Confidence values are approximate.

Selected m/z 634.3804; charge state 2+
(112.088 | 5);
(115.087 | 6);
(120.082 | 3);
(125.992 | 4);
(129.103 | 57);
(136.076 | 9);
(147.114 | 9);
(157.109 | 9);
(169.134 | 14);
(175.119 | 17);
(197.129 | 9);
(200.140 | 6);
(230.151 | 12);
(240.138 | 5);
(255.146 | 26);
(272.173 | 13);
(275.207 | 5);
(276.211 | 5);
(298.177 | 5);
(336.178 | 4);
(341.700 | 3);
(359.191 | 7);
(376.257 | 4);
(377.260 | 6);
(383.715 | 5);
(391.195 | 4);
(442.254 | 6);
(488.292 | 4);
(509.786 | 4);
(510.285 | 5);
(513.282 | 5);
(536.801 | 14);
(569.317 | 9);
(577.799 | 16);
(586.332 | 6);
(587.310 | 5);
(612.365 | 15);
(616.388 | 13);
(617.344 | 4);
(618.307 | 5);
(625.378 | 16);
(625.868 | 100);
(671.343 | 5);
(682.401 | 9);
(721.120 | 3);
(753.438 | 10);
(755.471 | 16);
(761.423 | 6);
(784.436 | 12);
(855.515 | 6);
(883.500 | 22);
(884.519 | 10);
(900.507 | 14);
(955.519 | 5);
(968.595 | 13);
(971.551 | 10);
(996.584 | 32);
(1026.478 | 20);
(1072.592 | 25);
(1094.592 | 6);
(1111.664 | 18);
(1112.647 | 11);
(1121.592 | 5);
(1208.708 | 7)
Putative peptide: RGVAEGTIVIPR
Estimated confidence: 99%
Calculated monoisotopic mass: 1266.7408 Da
Precursor error: +4.3 ppm
Matched intensity: 45%
From protein: Phosphomethylpyrimidine synthase (SAMN02745219_03344, A0A1M6M6L5)
Neutral mass: 1266.746 Da
Order not fixed by the main ion series: G2-A4, G6-T7
Peaks accounted for:
* 112.09 = imm. R-NH3
* 157.11 = y1-H2O
* 175.12 = y1
* 255.15 = y2-NH3
* 272.17 = y2
* 336.18 = b7²⁺
* 383.72 = b8-H2O²⁺
* 442.25 = b9²⁺
* 513.28 = b5
* 625.38 = parent-H2O²⁺
* 625.87 = parent-NH3²⁺
* 671.34 = b7
* 755.47 = y7
* 784.44 = b8
* 883.50 = b9
* 884.52 = y8
* 968.60 = a10
* 996.58 = b10
* 1111.66 = y11

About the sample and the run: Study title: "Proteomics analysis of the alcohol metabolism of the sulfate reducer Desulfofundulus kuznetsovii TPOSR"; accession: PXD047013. Organism(s): Desulfofundulus sp. TPOSR. Conditions of this sample: strain: TPOSR (DSM 110707); genome: GCF_011393055.1; material: cells; treatment: lactate (20 mM) as electron donor; time: mid-exponential phase. Protease: trypsin. For these measurements the instrument was Orbitrap Exploris 480 and fragmentation was done by HCD.